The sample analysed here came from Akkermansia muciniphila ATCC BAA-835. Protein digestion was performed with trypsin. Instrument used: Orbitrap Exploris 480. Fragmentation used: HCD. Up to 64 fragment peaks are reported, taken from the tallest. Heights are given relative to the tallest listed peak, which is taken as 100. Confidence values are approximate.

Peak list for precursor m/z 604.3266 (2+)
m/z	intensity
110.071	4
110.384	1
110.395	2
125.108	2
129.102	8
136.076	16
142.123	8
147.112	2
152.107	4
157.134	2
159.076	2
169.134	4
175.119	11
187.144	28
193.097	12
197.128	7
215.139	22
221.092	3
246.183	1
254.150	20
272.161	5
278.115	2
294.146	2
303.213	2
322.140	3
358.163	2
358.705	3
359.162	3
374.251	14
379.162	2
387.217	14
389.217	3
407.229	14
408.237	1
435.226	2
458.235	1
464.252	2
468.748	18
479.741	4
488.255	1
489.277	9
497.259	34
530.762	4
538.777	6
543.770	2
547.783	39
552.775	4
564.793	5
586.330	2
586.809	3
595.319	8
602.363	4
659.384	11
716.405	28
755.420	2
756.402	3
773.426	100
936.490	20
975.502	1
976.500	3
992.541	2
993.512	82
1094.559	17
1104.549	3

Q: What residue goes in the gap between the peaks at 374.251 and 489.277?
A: The two peaks differ by 115.026; this matches aspartate (D), residue mass 115.027.

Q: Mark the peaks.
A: 136.076 = Y immonium, 159.076 = int TG, 175.119 = y1, 187.144 = a2, 193.097 = int GY-CO, 197.128 = b2-H2O, 215.139 = b2, 221.092 = int GY, 254.150 = b3-H2O, 272.161 = b3, 278.115 = int GYG, 303.213 = y2, 322.140 = int TGY, 358.705 = y7^2, 374.251 = y3, 379.162 = int TGYG, 387.217 = y8^2, 407.229 = a4, 435.226 = b4, 468.748 = y9^2, 488.255 = y10-H2O^2, 489.277 = y4, 497.259 = y10^2, 538.777 = y11-H2O^2, 547.783 = y11^2, 595.319 = prec-H2O^2, 602.363 = y5, 659.384 = y6, 716.405 = y7, 755.420 = y8-H2O, 756.402 = y8-NH3, 773.426 = y8, 936.490 = y9, 975.502 = y10-H2O, 993.512 = y10, 1094.559 = y11

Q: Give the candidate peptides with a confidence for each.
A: LTGYGGGLDAKR
Confidence: 99%
Runners-up: nothing close

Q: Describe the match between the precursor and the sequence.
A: The calculated value is m/z 604.3251, and the resulting error is +2.5 ppm.

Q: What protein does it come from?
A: Methylated-DNA--protein-cysteine methyltransferase (Amuc_1567, B2ULK1), residues 148 to 159.